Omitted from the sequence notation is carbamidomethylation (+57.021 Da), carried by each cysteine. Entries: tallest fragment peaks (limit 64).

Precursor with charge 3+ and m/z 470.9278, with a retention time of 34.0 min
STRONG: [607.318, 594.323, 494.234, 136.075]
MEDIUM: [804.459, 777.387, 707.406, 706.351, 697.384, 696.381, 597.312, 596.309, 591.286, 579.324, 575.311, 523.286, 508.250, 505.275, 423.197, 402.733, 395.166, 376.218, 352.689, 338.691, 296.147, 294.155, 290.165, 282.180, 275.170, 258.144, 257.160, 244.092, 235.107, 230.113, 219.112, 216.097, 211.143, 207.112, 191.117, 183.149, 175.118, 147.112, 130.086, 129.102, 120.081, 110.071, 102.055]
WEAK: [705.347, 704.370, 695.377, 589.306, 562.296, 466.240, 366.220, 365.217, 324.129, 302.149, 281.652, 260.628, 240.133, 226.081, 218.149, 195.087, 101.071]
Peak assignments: 147.112 y(1), 275.170 y(2), 376.218 y(3), 523.286 y(4), 594.323 y(5), 707.406 y(6), 804.459 y(7), 402.733 y(7)++, 294.155 b(3), 423.197 b(4), 494.234 b(5), 607.318 b(6), 704.370 b(7), 352.689 b(7)++, 130.086 y(1)-NH3, 257.160 y(2)-H2O, 258.144 y(2)-NH3, 505.275 y(4)-H2O, 589.306 b(6)-H2O, 129.102 a(2), 466.240 a(5), 579.324 a(6), 183.149 internal LP-CO, 191.117 internal AF-CO, 195.087 internal GH, 211.143 internal LP, 219.112 internal AF, 230.113 internal TQ, 282.180 internal ALP, 324.129 internal GHE, 395.166 internal GHEA, 101.071 Q immonium, 102.055 E immonium, 110.071 H immonium, 120.081 F immonium
Rank 1: VGHEALPLAFTQK
Probability: 99%
Modified residues: none; Theoretical neutral mass: 1409.7667 Da; Precursor mass error: -3.6 ppm; Explained intensity: 64%; Cleavages seen: 10 of 12; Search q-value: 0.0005; Precursor neutral mass: 1409.762 Da; Specificity: one end was not made by the enzyme

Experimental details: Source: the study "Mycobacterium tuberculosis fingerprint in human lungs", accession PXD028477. Organisms in this study: Homo sapiens and Mycobacterium tuberculosis H37Rv. The sample: material: exhaled breath condensate; extract: total protein, trypsin digest. Enzyme: trypsin. MS instrument: Q Exactive HF-X.